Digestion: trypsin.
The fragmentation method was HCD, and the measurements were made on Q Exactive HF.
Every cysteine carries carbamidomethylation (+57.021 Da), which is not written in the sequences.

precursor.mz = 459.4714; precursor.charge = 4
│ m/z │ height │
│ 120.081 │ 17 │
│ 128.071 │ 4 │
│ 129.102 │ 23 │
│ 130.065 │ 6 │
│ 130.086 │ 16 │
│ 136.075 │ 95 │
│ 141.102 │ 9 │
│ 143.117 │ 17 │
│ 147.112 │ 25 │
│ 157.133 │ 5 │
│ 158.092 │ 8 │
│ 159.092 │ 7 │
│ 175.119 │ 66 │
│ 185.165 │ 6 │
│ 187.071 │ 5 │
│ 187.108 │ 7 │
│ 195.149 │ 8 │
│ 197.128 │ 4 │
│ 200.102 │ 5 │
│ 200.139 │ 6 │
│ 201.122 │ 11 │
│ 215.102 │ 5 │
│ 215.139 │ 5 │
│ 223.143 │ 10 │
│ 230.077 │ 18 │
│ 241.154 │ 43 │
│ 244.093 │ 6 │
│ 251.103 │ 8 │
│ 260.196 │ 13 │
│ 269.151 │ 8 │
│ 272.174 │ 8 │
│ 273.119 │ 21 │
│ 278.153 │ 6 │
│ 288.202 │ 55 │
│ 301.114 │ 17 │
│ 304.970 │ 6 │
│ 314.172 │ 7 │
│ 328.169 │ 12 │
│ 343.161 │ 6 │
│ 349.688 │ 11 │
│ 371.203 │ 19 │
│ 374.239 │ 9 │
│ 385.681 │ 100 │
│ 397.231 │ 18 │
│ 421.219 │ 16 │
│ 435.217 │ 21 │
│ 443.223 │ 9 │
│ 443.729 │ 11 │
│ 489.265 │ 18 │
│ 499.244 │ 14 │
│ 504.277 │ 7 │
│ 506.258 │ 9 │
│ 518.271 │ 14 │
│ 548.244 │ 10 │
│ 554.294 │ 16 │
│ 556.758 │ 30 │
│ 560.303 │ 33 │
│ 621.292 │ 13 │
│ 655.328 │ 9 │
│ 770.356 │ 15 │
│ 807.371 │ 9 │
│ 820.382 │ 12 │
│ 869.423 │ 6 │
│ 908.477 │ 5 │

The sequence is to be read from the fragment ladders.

Precursor m/z 459.4714 at 4+ works out to 1833.856 Da neutral mass.

y ions in order from the C-terminus, measured from water plus a proton (19.018):
y1 147.112: +128.094 = K
y2 260.196: +113.084 = L/I
y3 374.239: +114.043 = N
y4 489.265: +115.026 = D
y5 560.303: +71.038 = A
Last y ion to MH+: 1274.56 = a gap, left open

b ladder as read from the N-terminus, with a proton (1.007) as the base:
b? 371.203: +370.196 = a gap, left open
b? 518.271: +147.068 = F
b? 655.328: +137.057 = H
b? 770.356: +115.028 = D
b? 869.423: +99.067 = V

The complement of y 560.303 lies 406.15 from b 869.423: a gap, left open

Result: <gap 370.196>FHDV<gap 406.15>ADNLK, incomplete where a mass is shown. L = Leu or Ile.

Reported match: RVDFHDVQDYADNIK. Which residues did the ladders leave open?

370.196 = RVD (calculated 370.196)
406.15 = QDY (calculated 406.149)
Total: 1833.865 Da calculated, 1833.856 Da from the precursor.

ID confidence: 99%
Labelled peaks: 120.081 (b_2-NH3++); 129.102 (y_1-H2O); 130.086 (y_1-NH3); 136.075 (immonium Y); 147.112 (y_1); 187.071 (int AD); 187.108 (int VD-CO); 215.102 (int VD); 230.077 (int DN); 244.093 (int QD); 260.196 (y_2); 301.114 (int ADN); 328.169 (b_5++); 343.161 (int DVQ); 371.203 (b_3); 374.239 (y_3); 385.681 (b_6++); 435.217 (b_7++); 489.265 (y_4); 499.244 (b_8++); 518.271 (b_4); 548.244 (b_9-NH3++); 556.758 (b_9++); 560.303 (y_5); 655.328 (b_5); 770.356 (b_6); 820.382 (y_7-H2O); 869.423 (b_7)